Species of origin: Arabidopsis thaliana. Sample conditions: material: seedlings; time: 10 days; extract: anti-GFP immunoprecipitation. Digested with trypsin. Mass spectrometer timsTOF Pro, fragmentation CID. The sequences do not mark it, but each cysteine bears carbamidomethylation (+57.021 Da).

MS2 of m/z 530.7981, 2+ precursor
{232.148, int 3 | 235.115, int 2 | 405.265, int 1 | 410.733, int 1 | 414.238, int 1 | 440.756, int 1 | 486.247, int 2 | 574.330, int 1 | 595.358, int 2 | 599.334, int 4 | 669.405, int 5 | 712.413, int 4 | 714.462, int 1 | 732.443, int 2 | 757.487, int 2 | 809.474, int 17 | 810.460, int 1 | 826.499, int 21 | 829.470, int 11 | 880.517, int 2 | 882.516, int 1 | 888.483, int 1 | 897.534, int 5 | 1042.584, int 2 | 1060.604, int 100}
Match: YAPLIRDGR
Conf.: 80%
Measured neutral mass: 1059.582 Da
Labelled peaks: 440.756 -> y8-NH3^2+; 486.247 -> y4-NH3; 595.358 -> int PLIRD; 599.334 -> y5-NH3; 712.413 -> y6-NH3; 809.474 -> y7-NH3; 826.499 -> y7; 829.470 -> b7; 880.517 -> y8-NH3; 897.534 -> y8